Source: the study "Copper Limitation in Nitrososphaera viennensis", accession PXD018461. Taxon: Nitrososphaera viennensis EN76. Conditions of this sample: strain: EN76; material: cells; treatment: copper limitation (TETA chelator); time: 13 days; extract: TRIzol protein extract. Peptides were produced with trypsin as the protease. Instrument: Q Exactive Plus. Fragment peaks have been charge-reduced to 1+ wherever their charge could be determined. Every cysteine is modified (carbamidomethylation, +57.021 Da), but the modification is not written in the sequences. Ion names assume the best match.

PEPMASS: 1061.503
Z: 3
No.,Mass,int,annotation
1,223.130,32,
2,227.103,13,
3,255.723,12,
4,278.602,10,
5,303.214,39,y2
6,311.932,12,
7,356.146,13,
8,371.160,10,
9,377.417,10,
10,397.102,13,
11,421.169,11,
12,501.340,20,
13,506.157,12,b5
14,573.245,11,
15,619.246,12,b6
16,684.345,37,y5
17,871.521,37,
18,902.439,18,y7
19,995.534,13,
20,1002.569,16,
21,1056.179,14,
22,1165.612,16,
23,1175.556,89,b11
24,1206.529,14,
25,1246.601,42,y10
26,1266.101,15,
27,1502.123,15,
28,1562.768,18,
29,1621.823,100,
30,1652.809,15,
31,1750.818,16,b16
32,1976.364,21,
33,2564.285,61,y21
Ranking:
* GMDSDIETGLRLEIYGWALCFAHEDRK (highly likely, 90%)
Formula: C139H212N38O44S2 | Calculated mass: 3181.4961 Da | Explained intensity: 41% | Bond coverage: 8 of 26 | Protein match: 3-hydroxybutyryl-CoA dehydratase (NVIE_008340, A0A060HPB6) | Taxon: Nitrososphaera viennensis | Precursor neutral mass: 3181.487 Da | Residues the ladder does not order: G1-D5, E7-R11, L12-G16, A18-C20, F21-A22, H23-D25, R26-K27